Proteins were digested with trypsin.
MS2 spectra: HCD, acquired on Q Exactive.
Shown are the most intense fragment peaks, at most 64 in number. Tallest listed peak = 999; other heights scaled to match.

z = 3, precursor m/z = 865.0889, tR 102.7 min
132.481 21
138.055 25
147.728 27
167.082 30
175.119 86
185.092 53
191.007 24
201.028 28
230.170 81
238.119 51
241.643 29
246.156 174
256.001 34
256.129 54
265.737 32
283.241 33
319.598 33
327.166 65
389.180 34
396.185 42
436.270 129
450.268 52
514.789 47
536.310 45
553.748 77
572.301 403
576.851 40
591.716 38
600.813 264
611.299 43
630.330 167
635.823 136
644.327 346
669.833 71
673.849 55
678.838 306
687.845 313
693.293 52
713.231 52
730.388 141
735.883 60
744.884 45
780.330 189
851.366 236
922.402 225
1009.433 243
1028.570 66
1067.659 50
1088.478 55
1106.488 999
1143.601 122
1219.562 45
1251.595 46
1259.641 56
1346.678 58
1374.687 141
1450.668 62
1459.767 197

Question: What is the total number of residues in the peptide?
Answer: 23 residues.

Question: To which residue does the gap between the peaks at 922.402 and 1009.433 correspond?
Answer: The residue mass of serine (S) is 87.032, which matches the gap of 87.031.

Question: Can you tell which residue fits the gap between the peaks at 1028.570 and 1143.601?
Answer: The separation is 115.031, consistent with asparagine (N) with deamidation at residue mass 115.027.

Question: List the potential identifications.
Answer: [TMT6plex]-RLNQSAEN[Deamidated]GSSLPSAASSC[Carbamidomethyl]AEAR (prob. 0.99)

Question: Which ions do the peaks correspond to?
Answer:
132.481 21 ?
138.055 25 ?
147.728 27 ?
167.082 30 int. PS-H2O
175.119 86 y1+
185.092 53 int. PS
191.007 24 ?
201.028 28 ?
230.170 81 whole tag
238.119 51 int. PSA-H2O
241.643 29 ?
246.156 174 y2+
256.001 34 ?
256.129 54 int. PSA
265.737 32 ?
283.241 33 ?
319.598 33 ?
327.166 65 int. PSAA
389.180 34 ?
396.185 42 ?
436.270 129 ?
450.268 52 b6++
514.789 47 b7++
536.310 45 ?
553.748 77 y11++
572.301 403 b8++
576.851 40 ?
591.716 38 ?
600.813 264 b9++
611.299 43 ?
630.330 167 ?
635.823 136 b10-NH3++
644.327 346 b10++
669.833 71 ?
673.849 55 ?
678.838 306 b11-H2O++
687.845 313 b11++
693.293 52 y6+
713.231 52 ?
730.388 141 ?
735.883 60 ?
744.884 45 ?
780.330 189 y7+
851.366 236 y8+
922.402 225 y9+
1009.433 243 y10+
1028.570 66 b7+
1067.659 50 ?
1088.478 55 y11-H2O+
1106.488 999 y11+
1143.601 122 b8+
1219.562 45 y12+
1251.595 46 ?
1259.641 56 ?
1346.678 58 a11+
1374.687 141 b11+
1450.668 62 y15+
1459.767 197 ?

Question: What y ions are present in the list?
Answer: y1, y2, y6, y7, y8, y9, y10, y11, y12 and y15.

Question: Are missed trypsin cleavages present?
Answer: 1 missed, following R1.

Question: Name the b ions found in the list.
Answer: b6, b7, b8, b9, b10 and b11.

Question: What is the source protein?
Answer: ATPase family gene 2 protein homolog A (AFG2A, Q8NB90), residues 9 to 31.